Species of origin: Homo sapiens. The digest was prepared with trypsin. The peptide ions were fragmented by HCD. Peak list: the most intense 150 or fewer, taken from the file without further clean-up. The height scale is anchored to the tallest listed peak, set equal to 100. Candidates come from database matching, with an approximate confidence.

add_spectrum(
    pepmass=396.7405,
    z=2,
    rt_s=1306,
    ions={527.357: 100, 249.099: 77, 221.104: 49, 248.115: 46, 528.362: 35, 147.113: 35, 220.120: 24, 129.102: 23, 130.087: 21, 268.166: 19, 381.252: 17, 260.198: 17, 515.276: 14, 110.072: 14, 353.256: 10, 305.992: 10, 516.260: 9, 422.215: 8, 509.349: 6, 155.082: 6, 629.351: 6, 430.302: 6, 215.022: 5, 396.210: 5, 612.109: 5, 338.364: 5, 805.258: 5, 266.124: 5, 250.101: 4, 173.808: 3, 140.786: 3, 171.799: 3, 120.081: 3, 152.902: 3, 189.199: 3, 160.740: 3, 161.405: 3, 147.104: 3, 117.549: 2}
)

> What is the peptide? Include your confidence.
  QHPGILK: highly likely, 95%

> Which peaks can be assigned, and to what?
147.11 [y1], 260.20 [y2], 430.30 [y4], 527.36 [y5], 266.12 [b2], 129.10 [y1-H2O], 130.09 [y1-NH3], 248.12 [b2-H2O], 249.10 [b2-NH3], 515.28 [b5-H2O], 516.26 [b5-NH3], 155.08 [internal PG], 268.17 [internal PGI], 381.25 [internal PGIL], 110.07 [imm. H], 250.10 [b2-NH3 M+1], 528.36 [y5 M+1]

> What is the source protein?
Ribosome assembly protein METTL17, mitochondrial (METTL17, Q9H7H0), residues 51 to 57.